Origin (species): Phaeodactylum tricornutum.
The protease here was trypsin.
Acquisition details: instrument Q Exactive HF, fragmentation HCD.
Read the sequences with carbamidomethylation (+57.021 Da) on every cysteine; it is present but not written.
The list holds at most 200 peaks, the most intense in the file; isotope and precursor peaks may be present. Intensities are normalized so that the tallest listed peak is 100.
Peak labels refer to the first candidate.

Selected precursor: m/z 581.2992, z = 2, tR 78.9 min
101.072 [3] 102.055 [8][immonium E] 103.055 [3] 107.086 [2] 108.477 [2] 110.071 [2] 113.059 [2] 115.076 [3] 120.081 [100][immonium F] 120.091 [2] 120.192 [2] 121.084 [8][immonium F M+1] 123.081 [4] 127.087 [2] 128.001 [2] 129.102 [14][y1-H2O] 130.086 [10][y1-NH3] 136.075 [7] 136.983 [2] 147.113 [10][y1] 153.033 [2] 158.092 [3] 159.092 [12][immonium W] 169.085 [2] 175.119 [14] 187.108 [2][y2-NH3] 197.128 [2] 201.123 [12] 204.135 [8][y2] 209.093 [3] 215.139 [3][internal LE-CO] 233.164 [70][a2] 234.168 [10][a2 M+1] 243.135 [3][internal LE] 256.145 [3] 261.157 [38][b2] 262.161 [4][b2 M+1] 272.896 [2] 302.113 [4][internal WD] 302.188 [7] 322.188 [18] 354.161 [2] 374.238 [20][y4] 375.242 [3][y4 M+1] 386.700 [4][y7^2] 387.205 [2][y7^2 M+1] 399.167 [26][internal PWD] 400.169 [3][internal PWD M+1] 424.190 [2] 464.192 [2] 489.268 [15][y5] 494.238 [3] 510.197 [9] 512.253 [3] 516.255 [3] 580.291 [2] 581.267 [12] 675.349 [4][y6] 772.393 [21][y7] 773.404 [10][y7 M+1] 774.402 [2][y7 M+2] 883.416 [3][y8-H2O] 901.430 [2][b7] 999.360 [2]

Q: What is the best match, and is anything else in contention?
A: FLEPWDIGGK
Match probability: 99%

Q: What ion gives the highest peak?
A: For m/z 120.081, the assignment is immonium F: the immonium ion of phenylalanine.

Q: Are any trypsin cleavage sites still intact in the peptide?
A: The peptide contains none.